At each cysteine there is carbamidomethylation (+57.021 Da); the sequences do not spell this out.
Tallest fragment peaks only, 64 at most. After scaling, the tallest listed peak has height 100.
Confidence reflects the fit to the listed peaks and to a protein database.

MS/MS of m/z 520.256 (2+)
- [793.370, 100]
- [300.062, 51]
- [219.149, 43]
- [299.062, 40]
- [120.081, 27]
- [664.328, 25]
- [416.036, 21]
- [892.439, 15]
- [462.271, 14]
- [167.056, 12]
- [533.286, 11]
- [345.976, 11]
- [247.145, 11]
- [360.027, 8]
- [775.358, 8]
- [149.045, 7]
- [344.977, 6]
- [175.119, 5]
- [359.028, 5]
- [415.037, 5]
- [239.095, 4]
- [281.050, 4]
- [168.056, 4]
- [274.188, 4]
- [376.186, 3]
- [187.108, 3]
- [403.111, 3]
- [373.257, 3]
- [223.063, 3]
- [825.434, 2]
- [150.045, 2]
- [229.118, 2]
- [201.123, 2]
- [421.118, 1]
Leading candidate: FVEMCVVR
Assignment confidence: 99%
Modified residues: only the fixed ones; Bond coverage: 7 of 7; Measured neutral mass: 1038.497 Da
Fragment ions: 120.08 immonium F | 175.12 y1 | 201.12 int(VE-CO) | 219.15 a2 | 229.12 int(VE) | 247.15 b2 | 274.19 y2 | 373.26 y3 | 376.19 b3 | 403.11 int(EMC-H2O) | 421.12 int(EMC) | 533.29 y4 | 664.33 y5 | 775.36 y6-H2O | 793.37 y6 | 892.44 y7

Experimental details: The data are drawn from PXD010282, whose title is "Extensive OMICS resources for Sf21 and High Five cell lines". The study's record names Spodoptera frugiperda and Trichoplusia ni. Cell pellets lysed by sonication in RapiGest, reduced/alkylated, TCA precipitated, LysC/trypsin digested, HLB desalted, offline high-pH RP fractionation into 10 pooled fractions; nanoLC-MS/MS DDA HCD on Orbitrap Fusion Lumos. Experimental condition: strain: High Five; material: cells; extract: tryptic peptides, high pH reversed-phase prefractionated; method: MaxQuant Andromeda peak list, HCD FTMS. Digested with trypsin. Charge deconvolution was applied to those fragments whose charge was readable.